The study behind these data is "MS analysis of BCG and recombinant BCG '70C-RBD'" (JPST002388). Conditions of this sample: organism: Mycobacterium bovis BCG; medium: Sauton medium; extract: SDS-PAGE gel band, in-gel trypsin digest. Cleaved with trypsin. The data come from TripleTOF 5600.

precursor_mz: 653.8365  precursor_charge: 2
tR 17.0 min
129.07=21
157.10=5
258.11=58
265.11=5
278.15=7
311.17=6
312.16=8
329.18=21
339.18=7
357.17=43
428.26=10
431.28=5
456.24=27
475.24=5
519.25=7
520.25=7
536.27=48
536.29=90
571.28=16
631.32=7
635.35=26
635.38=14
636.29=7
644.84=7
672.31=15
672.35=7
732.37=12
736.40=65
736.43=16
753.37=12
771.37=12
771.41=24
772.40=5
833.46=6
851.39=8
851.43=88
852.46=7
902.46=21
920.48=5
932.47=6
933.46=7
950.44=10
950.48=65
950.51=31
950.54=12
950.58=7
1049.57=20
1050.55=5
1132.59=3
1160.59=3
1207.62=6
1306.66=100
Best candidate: GAEVVDTVPTYR (confident)
Modifications: none
Formula: C57H91N15O20
Calculated monoisotopic mass: 1305.6565 Da
Precursor error: +1.5 ppm
Intensity explained: 66%
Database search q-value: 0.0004
Fragment ions: b2 at 129.07, b3 at 258.11, b4 at 357.17, b5 at 456.24, y4-NH3 at 519.25, y4 at 536.29, b6 at 571.28, y5 at 635.35, p-H2O++ at 644.84, b7 at 672.31, y6 at 736.40, b8-H2O at 753.37, b8 at 771.37, y7 at 851.43, y8-H2O at 932.47, y8-NH3 at 933.46, y8 at 950.48, y9 at 1049.57, y10-H2O at 1160.59, p at 1306.66